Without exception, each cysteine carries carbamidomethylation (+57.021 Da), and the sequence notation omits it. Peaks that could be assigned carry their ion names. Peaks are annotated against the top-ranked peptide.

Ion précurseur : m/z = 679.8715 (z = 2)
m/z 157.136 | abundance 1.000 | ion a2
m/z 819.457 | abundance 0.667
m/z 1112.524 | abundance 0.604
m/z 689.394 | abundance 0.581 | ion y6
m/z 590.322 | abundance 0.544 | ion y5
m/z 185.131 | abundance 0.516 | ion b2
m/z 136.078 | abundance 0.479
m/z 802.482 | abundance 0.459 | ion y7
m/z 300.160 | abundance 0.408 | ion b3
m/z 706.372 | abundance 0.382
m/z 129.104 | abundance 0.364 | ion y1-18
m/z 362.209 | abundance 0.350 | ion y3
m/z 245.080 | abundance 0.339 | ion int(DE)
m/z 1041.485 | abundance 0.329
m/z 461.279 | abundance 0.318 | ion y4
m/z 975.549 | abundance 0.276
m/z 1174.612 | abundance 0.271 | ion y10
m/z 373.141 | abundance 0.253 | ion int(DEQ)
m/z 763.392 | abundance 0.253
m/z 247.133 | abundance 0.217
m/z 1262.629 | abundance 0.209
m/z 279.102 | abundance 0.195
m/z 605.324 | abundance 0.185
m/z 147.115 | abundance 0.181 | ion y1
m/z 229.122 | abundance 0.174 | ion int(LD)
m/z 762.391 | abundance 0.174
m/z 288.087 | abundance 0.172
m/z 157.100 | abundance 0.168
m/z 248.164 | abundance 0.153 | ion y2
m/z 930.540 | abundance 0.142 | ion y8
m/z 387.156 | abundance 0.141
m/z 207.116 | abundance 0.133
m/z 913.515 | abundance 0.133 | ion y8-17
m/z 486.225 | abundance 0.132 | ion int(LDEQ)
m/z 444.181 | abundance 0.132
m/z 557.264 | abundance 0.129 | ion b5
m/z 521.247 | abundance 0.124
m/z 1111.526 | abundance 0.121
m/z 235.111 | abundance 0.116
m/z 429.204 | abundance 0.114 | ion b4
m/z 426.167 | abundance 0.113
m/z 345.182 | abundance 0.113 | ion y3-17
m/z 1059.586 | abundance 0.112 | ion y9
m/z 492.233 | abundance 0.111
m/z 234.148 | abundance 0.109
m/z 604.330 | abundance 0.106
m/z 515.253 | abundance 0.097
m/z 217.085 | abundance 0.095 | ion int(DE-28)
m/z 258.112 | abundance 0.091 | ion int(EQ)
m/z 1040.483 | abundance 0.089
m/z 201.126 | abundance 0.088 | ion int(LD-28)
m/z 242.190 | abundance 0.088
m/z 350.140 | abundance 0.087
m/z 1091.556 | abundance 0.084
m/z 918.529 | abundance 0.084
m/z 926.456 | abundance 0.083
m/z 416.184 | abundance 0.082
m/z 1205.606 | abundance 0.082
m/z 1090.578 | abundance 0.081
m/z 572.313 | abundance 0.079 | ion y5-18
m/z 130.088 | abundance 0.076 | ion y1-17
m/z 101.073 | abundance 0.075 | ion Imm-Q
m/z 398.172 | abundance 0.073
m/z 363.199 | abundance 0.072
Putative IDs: {"ALDEQLVEVNTK": "confident"}
Molecular formula: C58H99N15O22; Calculated monoisotopic mass: 1357.7089 Da; Mass error: +14.4 ppm; Share of listed intensity explained: 53%; Cleavages seen: 10 of 11; Taxon: Brochothrix thermosphacta; Observed mass: 1357.728 Da

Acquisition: The sample: material: bacterial cells; medium: meat simulation medium; time: exponential growth phase. The proteins were cleaved with trypsin. Setup: Q Exactive HF-X, HCD.